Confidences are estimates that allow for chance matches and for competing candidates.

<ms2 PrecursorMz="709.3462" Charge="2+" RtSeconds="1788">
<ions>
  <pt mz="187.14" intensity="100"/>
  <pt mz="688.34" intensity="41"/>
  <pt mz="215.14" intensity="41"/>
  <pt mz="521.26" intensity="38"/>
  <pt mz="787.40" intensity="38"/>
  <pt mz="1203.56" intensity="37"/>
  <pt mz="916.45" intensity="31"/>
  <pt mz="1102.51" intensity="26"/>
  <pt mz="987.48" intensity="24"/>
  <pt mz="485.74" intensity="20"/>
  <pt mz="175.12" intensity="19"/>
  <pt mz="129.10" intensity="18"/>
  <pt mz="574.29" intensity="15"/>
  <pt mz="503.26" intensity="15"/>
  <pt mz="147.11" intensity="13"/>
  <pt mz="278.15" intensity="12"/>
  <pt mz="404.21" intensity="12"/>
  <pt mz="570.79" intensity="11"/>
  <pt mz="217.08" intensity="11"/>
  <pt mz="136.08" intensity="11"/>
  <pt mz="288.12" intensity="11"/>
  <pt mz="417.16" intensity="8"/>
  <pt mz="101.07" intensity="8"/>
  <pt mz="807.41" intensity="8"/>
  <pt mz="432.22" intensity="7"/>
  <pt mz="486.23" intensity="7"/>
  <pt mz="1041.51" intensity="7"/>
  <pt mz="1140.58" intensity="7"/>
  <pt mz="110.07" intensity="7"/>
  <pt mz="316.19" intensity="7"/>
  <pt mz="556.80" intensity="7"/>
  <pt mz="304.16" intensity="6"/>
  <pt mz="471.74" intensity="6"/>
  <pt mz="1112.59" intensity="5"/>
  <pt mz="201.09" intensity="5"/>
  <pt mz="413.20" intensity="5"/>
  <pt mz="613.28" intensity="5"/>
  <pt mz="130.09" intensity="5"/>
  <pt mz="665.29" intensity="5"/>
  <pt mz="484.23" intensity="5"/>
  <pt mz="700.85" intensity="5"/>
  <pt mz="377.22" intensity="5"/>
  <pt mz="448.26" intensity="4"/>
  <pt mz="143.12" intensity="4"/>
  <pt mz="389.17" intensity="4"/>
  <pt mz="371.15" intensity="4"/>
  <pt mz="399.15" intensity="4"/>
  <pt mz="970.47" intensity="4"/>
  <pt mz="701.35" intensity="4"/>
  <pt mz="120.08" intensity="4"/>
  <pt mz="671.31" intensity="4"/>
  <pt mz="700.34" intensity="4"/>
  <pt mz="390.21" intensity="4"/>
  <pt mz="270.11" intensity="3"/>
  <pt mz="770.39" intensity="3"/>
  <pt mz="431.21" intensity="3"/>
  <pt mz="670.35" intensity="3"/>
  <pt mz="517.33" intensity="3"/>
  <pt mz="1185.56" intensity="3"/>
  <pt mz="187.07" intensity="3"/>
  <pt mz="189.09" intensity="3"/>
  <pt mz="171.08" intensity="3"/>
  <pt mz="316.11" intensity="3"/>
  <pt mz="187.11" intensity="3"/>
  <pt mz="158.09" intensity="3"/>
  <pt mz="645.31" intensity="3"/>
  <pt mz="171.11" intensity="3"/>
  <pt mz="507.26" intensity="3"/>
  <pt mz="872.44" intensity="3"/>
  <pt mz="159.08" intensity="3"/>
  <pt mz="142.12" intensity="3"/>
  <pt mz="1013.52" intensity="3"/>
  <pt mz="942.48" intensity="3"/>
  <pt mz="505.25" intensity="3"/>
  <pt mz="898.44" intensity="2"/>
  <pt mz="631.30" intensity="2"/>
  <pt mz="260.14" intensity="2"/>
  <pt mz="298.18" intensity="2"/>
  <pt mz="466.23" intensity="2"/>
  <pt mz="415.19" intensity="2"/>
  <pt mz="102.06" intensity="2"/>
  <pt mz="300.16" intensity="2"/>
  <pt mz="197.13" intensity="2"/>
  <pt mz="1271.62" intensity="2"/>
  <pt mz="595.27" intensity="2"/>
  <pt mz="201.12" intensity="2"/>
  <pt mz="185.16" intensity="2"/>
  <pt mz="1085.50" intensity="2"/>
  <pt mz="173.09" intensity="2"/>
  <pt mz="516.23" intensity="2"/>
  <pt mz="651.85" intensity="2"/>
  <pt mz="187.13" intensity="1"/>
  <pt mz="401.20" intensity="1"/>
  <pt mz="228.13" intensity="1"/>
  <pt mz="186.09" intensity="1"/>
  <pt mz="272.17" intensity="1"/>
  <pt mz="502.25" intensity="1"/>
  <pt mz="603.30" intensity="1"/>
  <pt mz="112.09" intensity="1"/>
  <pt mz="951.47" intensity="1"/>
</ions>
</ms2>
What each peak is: {"Q immonium": 101.07, "E immonium": 102.06, "R-NH3 immonium": 112.09, "y1-NH3": 158.09, "internal DA-CO": 159.08, "internal AE-CO": 173.09, "y1": 175.12, "internal NA": 186.09, "internal DA": 187.07, "a2": 187.14, "internal TD-CO": 189.09, "b2-H2O": 197.13, "internal AE": 201.09, "b2": 215.14, "internal TD": 217.08, "internal TDA-H2O": 270.11, "internal TDA": 288.12, "b3-H2O": 298.18, "internal AEV": 300.16, "y2": 304.16, "internal DAE": 316.11, "b3": 316.19, "internal LTDA": 401.20, "b4-H2O": 413.20, "y3-NH3": 415.19, "internal TDAE": 417.16, "b4": 431.21, "y3": 432.22, "b5-H2O": 484.23, "y4-NH3": 486.23, "b5": 502.25, "y4": 503.26, "y5": 574.29, "a6": 603.30, "b6-H2O": 613.28, "b6": 631.30, "y6-NH3": 671.31, "y6": 688.34, "p-H2O^2+": 700.34, "y7": 787.40, "y8-H2O": 898.44, "y8": 916.45, "y9": 987.48, "y10": 1102.51, "y11-H2O": 1185.56, "y11": 1203.56}
Possible sequences:
* TLTDAEVNAAQER [99%]
Precursor mass error: -4.7 ppm
Intensity explained: 64%
Bond coverage: 11 of 12
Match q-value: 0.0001
Neutral mass: 1416.678 Da
Residues the ladder does not order: T1-L2

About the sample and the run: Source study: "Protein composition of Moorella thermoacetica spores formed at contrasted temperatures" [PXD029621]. organism=Moorella thermoacetica ATCC 39073. Sample details: strain: ATCC 39073; material: spores; treatment: sporulation at 55 °C; medium: meat liver agar; extract: total spore protein extract. The digestion used trypsin. Precursors were fragmented using HCD; instrument: Exactive Plus.